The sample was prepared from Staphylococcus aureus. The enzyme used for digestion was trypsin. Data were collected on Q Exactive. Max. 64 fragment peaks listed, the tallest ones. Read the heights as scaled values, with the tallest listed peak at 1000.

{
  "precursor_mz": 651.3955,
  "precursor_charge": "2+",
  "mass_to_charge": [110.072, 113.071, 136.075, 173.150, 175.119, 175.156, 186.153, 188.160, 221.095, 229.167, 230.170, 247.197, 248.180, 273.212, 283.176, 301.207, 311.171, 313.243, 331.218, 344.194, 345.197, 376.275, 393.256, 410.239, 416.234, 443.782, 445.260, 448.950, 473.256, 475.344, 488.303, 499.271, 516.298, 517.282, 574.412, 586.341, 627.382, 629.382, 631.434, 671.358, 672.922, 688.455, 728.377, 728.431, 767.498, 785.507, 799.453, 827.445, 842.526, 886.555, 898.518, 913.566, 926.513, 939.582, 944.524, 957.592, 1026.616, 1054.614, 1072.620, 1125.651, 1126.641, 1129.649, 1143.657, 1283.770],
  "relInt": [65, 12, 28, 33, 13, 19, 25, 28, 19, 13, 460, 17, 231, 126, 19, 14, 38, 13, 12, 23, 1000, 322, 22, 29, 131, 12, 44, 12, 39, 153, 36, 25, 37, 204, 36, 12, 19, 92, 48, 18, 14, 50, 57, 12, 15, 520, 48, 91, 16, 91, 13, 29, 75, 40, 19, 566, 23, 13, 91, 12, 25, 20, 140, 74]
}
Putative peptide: [+229.1629]-N[+0.9840]ATPGGVVK[+229.1629]
Match confidence: 0.99
Not ruled out: none
Calculated mass: 1300.7756 Da | Mass error: +0.6 ppm | Explained intensity: 73% | Bonds covered: 8 of 8 | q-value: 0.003 | Source protein: Large ribosomal subunit protein uL14 (rplN, Q99S31) | Neutral mass: 1300.776 Da
Annotated peaks: 376.275 [y1] | 475.344 [y2] | 574.412 [y3] | 631.434 [y4] | 688.455 [y5] | 785.507 [y6] | 393.256 [y6^2+] | 886.555 [y7] | 443.782 [y7^2+] | 957.592 [y8] | 345.197 [b1] | 416.234 [b2] | 517.282 [b3] | 671.358 [b5] | 728.377 [b6] | 827.445 [b7] | 926.513 [b8] | 939.582 [y8-H2O] | 499.271 [b3-H2O] | 799.453 [a7] | 898.518 [a8] | 311.171 [internal PGGV] | 410.239 [internal PGGVV] | 230.170 [tag ion]